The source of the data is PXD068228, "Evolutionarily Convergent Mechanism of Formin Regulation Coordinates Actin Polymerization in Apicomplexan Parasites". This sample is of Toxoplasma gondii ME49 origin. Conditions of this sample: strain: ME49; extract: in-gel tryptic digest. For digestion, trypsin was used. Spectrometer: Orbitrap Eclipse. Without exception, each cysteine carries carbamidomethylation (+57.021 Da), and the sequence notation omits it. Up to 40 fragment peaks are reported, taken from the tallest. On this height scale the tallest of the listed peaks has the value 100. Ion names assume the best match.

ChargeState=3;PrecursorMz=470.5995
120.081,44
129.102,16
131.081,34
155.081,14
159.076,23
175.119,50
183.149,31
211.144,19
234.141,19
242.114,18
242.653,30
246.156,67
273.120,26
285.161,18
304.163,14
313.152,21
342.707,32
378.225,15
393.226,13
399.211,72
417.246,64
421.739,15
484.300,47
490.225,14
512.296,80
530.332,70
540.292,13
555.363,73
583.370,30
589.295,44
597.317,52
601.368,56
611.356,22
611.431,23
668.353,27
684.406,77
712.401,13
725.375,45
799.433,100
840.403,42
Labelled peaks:
175.12  y1
246.16  y2
490.23  y4
589.30  y5
799.43  y7
399.21  b3
512.30  b4
484.30  a4
Hits:
#1 RQNIVPIVEDAR (99%)
Mods: none
Mass error: -1.4 ppm
Share of listed intensity explained: 32%
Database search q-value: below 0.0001
Measured neutral mass: 1408.777 Da
Order not fixed by the main ion series: R1-N3, P6-I7, E9-D10